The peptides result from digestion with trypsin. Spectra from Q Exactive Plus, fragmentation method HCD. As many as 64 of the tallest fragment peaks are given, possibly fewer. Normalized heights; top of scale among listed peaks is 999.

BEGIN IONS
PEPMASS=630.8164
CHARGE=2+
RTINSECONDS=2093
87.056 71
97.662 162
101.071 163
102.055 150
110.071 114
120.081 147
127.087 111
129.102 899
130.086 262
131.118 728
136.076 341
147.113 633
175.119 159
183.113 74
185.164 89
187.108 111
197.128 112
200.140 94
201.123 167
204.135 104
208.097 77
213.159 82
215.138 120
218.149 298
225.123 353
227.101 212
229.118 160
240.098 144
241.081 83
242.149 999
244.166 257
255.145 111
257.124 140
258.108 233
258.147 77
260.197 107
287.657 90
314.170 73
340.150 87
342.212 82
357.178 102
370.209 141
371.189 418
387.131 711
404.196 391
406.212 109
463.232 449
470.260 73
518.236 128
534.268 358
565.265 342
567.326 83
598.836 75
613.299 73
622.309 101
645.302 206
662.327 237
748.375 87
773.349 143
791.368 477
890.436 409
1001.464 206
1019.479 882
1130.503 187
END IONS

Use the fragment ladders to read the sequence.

The 2+ precursor at m/z 630.8164 corresponds to a neutral mass of 1259.618 Da.

y series (read from the C-terminus; start 19.018, water plus a proton):
y1 147.113: +128.095 = K
y2 218.149: +71.036 = A
y4 406.212: +188.063 = a gap that fits G + M, or S + T (order open)
y5 463.232: +57.020 = G
y6 534.268: +71.036 = A
y7 662.327: +128.059 = Q
y8 791.368: +129.041 = E
y9 890.436: +99.068 = V
y10 1019.479: +129.043 = E
From the final y ion to the whole peptide (MH+): 241.15 = a gap that fits L/I + Q (order open)

The b ladder begins at 1.007 (a proton) and is read from the N-terminus:
b2 242.149: +241.142 = a gap that fits L/I + Q (order open)
b3 371.189: +129.040 = E
b4 470.260: +99.071 = V

That gives [241.142]EVEQAG[188.063]AK; these steps do not settle the rest.

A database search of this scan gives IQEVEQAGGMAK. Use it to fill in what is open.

IQ accounts for the 241.142 gap (calc. 241.143).
GM accounts for the 188.063 gap (calc. 188.062).
The whole peptide comes to 1259.618 Da, against 1259.618 measured.

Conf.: 0.99
Matched peaks: [(147.113, "y1"), (218.149, "y2"), (406.212, "y4"), (463.232, "y5"), (534.268, "y6"), (662.327, "y7"), (791.368, "y8"), (890.436, "y9"), (1019.479, "y10"), (242.149, "b2"), (371.189, "b3"), (470.260, "b4"), (129.102, "y1-H2O"), (130.086, "y1-NH3"), (200.140, "y2-H2O"), (201.123, "y2-NH3"), (645.302, "y7-NH3"), (1001.464, "y10-H2O"), (1130.503, "y11-NH3"), (565.265, "y11-H2O++"), (225.123, "b2-NH3"), (229.118, "int. EV"), (240.098, "int. QE-H2O"), (257.124, "int. QAG"), (258.108, "int. QE"), (357.178, "int. QEV"), (101.071, "imm. Q"), (102.055, "imm. E")]